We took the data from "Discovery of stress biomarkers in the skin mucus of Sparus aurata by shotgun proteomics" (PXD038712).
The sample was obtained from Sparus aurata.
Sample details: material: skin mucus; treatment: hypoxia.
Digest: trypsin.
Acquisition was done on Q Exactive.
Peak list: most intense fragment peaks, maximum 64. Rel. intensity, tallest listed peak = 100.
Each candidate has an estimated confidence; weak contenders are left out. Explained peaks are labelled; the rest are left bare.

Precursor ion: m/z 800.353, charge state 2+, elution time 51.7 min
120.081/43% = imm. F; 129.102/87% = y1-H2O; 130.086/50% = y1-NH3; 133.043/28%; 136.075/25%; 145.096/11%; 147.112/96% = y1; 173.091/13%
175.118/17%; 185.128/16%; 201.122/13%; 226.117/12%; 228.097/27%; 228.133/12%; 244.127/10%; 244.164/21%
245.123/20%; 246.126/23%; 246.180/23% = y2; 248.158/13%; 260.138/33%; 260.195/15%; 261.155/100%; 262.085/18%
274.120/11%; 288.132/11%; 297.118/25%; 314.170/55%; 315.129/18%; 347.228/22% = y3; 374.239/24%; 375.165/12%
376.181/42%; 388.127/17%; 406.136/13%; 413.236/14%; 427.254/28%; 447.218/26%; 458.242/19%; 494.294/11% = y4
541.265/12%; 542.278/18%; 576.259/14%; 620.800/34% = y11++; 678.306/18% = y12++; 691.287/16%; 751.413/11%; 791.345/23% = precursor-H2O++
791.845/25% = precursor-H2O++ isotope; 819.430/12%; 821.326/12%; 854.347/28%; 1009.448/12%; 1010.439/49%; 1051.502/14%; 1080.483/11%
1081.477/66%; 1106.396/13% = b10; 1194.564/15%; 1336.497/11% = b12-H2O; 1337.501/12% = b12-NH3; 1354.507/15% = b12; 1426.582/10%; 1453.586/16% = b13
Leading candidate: EDDGTGDRMEFTVK (strong, 90%)
Modified residues: none; Molecular formula: C65H102N18O27S; Monoisotopic mass: 1598.6883 Da; Share of listed intensity explained: 32%; Bonds covered: 6 of 13; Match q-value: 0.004; Protein: Alanine--tRNA ligase (AARS, A0A671VHR4); Location: 559-572; Organism: Sparus aurata; Measured neutral mass: 1598.691 Da